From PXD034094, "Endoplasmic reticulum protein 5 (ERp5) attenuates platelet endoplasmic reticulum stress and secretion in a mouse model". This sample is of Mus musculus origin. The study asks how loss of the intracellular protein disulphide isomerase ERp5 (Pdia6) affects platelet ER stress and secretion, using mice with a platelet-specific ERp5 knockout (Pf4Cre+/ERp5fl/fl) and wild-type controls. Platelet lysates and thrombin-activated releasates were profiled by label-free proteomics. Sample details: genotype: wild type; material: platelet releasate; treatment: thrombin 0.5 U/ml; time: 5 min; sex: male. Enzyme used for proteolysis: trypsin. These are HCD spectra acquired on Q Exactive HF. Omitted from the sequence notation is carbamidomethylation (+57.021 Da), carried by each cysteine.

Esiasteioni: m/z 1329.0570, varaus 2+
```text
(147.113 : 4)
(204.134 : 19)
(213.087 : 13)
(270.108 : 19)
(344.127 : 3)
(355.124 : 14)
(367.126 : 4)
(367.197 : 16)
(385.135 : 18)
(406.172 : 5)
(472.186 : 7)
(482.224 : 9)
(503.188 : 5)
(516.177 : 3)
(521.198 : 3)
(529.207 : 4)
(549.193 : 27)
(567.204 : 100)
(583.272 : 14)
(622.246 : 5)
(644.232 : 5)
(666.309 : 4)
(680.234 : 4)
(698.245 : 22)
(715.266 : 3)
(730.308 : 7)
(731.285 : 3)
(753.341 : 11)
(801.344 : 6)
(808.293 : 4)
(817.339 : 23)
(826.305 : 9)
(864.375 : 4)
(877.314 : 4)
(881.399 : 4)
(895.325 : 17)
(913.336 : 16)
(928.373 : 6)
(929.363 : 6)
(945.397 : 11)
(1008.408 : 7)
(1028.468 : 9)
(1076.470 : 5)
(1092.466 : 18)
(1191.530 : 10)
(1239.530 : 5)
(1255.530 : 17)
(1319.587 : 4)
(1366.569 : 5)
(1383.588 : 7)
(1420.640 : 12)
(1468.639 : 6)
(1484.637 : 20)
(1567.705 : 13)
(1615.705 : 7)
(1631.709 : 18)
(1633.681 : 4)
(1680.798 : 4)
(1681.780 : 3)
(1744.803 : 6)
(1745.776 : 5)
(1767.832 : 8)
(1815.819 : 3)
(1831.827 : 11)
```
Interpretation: [Gln->pyro-Glu]-QADGPDMQSLFTQYFQSM[Oxidation]TDYGK [very strong, 99%]
Mods: cyclisation to pyroglutamate on the N-terminus and oxidation on M18
Formula: C116H165N27O41S2
Theoretical neutral mass: 2656.1098 Da
Precursor mass error: -3.9 ppm
Intensity explained: 85%
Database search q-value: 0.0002
Residues whose order the peaks leave open: Q1-G4, P5-D6
Peak identities:
```text
(147.113 : 4) "y1"
(204.134 : 19) "y2"
(213.087 : 13) "internal PD"
(270.108 : 19) "a3"
(344.127 : 3) "internal PDM"
(355.124 : 14) "b4"
(367.126 : 4) "?"
(367.197 : 16) "y3"
(385.135 : 18) "internal DGPD"
(406.172 : 5) "?"
(472.186 : 7) "internal PDMQ"
(482.224 : 9) "y4"
(503.188 : 5) "?"
(516.177 : 3) "?"
(521.198 : 3) "?"
(529.207 : 4) "?"
(549.193 : 27) "b6-H2O"
(567.204 : 100) "b6"
(583.272 : 14) "y5"
(622.246 : 5) "?"
(644.232 : 5) "?"
(666.309 : 4) "y6-CH4SO"
(680.234 : 4) "b7-H2O"
(698.245 : 22) "b7"
(715.266 : 3) "?"
(730.308 : 7) "y6"
(731.285 : 3) "?"
(753.341 : 11) "y7-CH4SO"
(801.344 : 6) "?"
(808.293 : 4) "b8-H2O"
(817.339 : 23) "y7"
(826.305 : 9) "b8"
(864.375 : 4) "?"
(877.314 : 4) "?"
(881.399 : 4) "y8-CH4SO"
(895.325 : 17) "b9-H2O"
(913.336 : 16) "b9"
(928.373 : 6) "y8-NH3"
(929.363 : 6) "?"
(945.397 : 11) "y8"
(1008.408 : 7) "b10-H2O"
(1028.468 : 9) "y9-CH4SO"
(1076.470 : 5) "?"
(1092.466 : 18) "y9"
(1191.530 : 10) "y10-CH4SO"
(1239.530 : 5) "?"
(1255.530 : 17) "y10"
(1319.587 : 4) "y11-CH4SO"
(1366.569 : 5) "y11-NH3"
(1383.588 : 7) "y11"
(1420.640 : 12) "y12-CH4SO"
(1468.639 : 6) "?"
(1484.637 : 20) "y12"
(1567.705 : 13) "y13-CH4SO"
(1615.705 : 7) "?"
(1631.709 : 18) "y13"
(1633.681 : 4) "?"
(1680.798 : 4) "y14-CH4SO"
(1681.780 : 3) "?"
(1744.803 : 6) "y14"
(1745.776 : 5) "?"
(1767.832 : 8) "y15-CH4SO"
(1815.819 : 3) "?"
(1831.827 : 11) "y15"
```